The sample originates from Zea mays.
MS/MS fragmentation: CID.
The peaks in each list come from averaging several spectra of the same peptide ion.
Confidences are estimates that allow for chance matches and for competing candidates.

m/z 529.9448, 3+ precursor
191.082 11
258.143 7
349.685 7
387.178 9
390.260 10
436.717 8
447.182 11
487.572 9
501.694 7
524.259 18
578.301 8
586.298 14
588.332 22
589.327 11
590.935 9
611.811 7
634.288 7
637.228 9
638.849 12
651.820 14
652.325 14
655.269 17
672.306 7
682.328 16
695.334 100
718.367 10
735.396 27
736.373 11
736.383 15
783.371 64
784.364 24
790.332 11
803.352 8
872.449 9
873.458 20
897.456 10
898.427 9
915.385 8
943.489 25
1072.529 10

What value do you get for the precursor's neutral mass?
The m/z less the proton mass (1.00728), all multiplied by 3, is 1586.813 Da.

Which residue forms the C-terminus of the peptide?
Lysine, written K.

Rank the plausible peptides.
VVSMVEAHFAELQK
Match confidence: very strong
Could also be: none close

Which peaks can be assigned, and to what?
y2-17 (258.14), internal SMVE (447.18), parent-17^3+ (524.26), y10^2+ (586.30), y5 (588.33), y5 M+1 (589.33), y11^2+ (651.82), y11^2+ M+1 (652.33), y12^2+ (695.33), y6-17 (718.37), y6 (735.40), y7 (872.45), y8 (943.49), y9 (1072.53)

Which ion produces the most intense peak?
The identity of the m/z 695.334 peak is y12^2+: the last 12 residues (SMVEAHFAELQK), charge 2+.